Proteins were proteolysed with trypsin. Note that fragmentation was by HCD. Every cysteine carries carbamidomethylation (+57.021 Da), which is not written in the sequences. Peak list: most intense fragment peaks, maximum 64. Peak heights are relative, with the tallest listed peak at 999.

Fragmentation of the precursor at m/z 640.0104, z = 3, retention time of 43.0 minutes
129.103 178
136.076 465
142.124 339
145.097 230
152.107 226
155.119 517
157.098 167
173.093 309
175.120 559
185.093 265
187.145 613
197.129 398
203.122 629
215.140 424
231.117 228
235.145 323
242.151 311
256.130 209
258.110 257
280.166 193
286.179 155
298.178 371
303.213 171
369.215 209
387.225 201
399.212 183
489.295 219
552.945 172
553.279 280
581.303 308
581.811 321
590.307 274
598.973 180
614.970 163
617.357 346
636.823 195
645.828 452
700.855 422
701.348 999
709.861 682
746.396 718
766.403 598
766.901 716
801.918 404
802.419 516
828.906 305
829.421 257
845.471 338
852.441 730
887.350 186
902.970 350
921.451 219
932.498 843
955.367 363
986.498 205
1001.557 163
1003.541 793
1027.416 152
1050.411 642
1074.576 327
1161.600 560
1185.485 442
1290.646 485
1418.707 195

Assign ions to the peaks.
| m/z | ion |
|---|---|
| 701.348 | y12-NH3++ |
| 932.498 | y7+ |
| 1003.541 | y8+ |
| 852.441 | y15++ |
| 746.396 | y5+ |
| 766.901 | y13++ isotope |
| 709.861 | y12++ |
| 187.145 | a2+ |
| 766.403 | y13++ |
| 1161.600 | y10+ |
| 175.120 | y1+ |
| 802.419 | y14++ isotope |
| 1290.646 | y11+ |
| 645.828 | y11++ |
| 215.140 | b2+ |
| 700.855 | y12-H2O++ |
| 801.918 | y14++ |
| 197.129 | b2-H2O+ |
| 298.178 | b3-H2O+ |
| 902.970 | y16++ |
| 617.357 | y4+ |
| 845.471 | y6+ |
| 1074.576 | y9+ |
| 242.151 | internal LQ |
| 173.093 | internal TA |
| 581.303 | y10++ |
| 258.110 | internal QE |
| 145.097 | internal TA-CO |
| 489.295 | y3+ |
| 369.215 | b4-H2O+ |
| 387.225 | b4+ |
| 636.823 | y11-H2O++ |
| 1418.707 | y12+ |
| 303.213 | y2+ |
| 286.179 | internal TAL |

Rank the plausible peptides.
LTTALQESAASVEQWKR
Estimated probability: 99%
Competing matches: n/a

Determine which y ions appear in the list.
y1, y2, y3, y4, y5, y6, y7, y8, y9, y10, y11, y12, y13, y14, y15 and y16.